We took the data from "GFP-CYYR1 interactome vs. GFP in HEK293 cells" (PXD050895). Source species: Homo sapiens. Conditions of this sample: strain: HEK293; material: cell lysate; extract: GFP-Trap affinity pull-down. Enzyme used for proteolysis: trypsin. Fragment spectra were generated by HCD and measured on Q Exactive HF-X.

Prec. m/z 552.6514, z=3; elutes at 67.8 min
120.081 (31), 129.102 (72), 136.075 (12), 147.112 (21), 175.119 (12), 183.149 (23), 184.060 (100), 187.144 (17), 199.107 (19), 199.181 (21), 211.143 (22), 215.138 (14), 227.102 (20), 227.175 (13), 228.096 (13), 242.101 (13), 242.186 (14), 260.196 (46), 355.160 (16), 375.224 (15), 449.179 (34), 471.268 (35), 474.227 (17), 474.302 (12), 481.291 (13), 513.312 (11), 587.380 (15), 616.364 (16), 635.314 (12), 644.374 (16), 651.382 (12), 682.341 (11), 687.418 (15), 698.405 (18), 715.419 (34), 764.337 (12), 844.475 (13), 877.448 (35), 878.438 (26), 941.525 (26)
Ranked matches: {"KLPTFGAPEQLVDLK": "confident"}
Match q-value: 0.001 | Species: Homo sapiens | Observed mass: 1654.932 Da | Specificity: one end was not made by the enzyme | Order taken from the database: K1-L2, P3-G6, E9-Q10, L11-V12
Matched peaks: 120.081 immonium F, 129.102 y1-H2O, 147.112 y1, 242.186 b2, 260.196 y2, 355.160 internal PEQ, 375.224 y3, 471.268 y8++, 587.380 y5, 644.374 b6, 682.341 internal PEQLVD, 687.418 a7, 698.405 y6-NH3, 715.419 b7, 844.475 y7